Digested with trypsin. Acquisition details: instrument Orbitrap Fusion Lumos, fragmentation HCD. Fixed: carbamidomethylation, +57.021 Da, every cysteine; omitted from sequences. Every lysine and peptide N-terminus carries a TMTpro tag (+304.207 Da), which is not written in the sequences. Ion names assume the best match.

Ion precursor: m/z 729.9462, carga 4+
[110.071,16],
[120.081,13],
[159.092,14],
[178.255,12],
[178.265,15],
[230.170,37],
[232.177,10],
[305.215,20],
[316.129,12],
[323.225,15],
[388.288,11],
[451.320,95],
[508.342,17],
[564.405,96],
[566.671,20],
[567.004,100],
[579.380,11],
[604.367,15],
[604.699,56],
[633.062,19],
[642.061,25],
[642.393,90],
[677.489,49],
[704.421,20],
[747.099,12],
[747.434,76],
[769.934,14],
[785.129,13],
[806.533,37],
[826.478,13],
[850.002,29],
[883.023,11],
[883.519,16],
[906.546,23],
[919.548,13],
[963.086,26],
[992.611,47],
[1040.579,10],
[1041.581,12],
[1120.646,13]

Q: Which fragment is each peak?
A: 451.320 y1 +K; 564.405 y2 +L; 677.489 y3 +I; 806.533 y4 +E; 992.611 y5 +W; 850.002 b7^2; 567.004 b7^3; 906.546 b8^2 +L; 604.699 b8^3; 963.086 b9^2 +I; 642.393 b9^3; 704.421 b10^3 +W; 1120.646 b11^2 +E; 747.434 b11^3; 785.129 b12^3 +I; 316.129 WE internal; 159.092 imm W; 305.215 intact tag

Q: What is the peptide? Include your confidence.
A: KNNGKEDLIWEILK
Estimated confidence: firm
Competing matches: none